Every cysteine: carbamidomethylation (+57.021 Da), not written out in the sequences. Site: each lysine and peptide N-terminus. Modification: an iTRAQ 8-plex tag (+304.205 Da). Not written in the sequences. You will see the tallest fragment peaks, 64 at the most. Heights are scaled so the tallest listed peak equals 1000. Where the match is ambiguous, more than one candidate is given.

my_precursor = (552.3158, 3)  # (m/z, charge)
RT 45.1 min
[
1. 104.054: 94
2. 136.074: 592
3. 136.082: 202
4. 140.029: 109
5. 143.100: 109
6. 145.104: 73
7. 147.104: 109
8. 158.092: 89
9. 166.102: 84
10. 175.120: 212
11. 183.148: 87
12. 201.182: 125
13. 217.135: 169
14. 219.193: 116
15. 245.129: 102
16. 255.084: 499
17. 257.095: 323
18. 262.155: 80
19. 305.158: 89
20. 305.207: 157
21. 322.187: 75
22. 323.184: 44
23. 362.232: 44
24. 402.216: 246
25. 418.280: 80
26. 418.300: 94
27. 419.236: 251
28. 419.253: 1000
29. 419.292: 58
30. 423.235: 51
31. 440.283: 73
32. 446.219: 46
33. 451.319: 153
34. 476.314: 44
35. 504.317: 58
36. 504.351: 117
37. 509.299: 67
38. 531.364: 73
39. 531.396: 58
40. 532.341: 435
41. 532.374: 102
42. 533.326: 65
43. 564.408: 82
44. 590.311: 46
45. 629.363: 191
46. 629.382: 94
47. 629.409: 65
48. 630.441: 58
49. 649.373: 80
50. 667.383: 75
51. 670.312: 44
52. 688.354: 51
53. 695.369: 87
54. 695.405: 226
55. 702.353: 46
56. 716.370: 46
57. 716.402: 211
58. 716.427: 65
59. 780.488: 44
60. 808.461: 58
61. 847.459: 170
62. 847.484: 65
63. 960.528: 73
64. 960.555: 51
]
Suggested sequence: NIYLMSPLPFR
Confidence: near certain
Elemental formula: C71[13C]7H123N18[15N]O18S; Calculated mass: 1653.9219 Da; Explained intensity: 49%; Backbone bonds with an ion: 9 of 10; Protein match: Sorbin and SH3 domain containing 1 (SORBS1, A0ABI7WWU1); Protein positions: 962-972; Organism: Felis catus
Identified fragments:
[
1. 104.054: 94 (imm M)
2. 136.074: 592 (imm Y)
3. 136.082: 202 (?)
4. 140.029: 109 (?)
5. 143.100: 109 (?)
6. 145.104: 73 (?)
7. 147.104: 109 (?)
8. 158.092: 89 (y1-17)
9. 166.102: 84 (?)
10. 175.120: 212 (y1)
11. 183.148: 87 (?)
12. 201.182: 125 (?)
13. 217.135: 169 (int LM-28)
14. 219.193: 116 (?)
15. 245.129: 102 (int LM)
16. 255.084: 499 (?)
17. 257.095: 323 (?)
18. 262.155: 80 (?)
19. 305.158: 89 (y2-17)
20. 305.207: 157 (?)
21. 322.187: 75 (y2)
22. 323.184: 44 (?)
23. 362.232: 44 (?)
24. 402.216: 246 (y3-17)
25. 418.280: 80 (?)
26. 418.300: 94 (?)
27. 419.236: 251 (y3)
28. 419.253: 1000 (b1)
29. 419.292: 58 (?)
30. 423.235: 51 (?)
31. 440.283: 73 (?)
32. 446.219: 46 (?)
33. 451.319: 153 (?)
34. 476.314: 44 (?)
35. 504.317: 58 (?)
36. 504.351: 117 (a2)
37. 509.299: 67 (?)
38. 531.364: 73 (?)
39. 531.396: 58 (?)
40. 532.341: 435 (b2)
41. 532.374: 102 (?)
42. 533.326: 65 (?)
43. 564.408: 82 (?)
44. 590.311: 46 (?)
45. 629.363: 191 (?)
46. 629.382: 94 (y5)
47. 629.409: 65 (?)
48. 630.441: 58 (?)
49. 649.373: 80 (?)
50. 667.383: 75 (?)
51. 670.312: 44 (?)
52. 688.354: 51 (?)
53. 695.369: 87 (?)
54. 695.405: 226 (b3)
55. 702.353: 46 (?)
56. 716.370: 46 (?)
57. 716.402: 211 (y6)
58. 716.427: 65 (?)
59. 780.488: 44 (?)
60. 808.461: 58 (?)
61. 847.459: 170 (y7)
62. 847.484: 65 (?)
63. 960.528: 73 (y8)
64. 960.555: 51 (?)
]

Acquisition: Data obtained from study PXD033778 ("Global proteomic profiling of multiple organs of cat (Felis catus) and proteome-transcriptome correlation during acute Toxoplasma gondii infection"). Source organism: Felis catus. enzyme=trypsin. The mass spectrometer used for acquisition was TripleTOF 5600.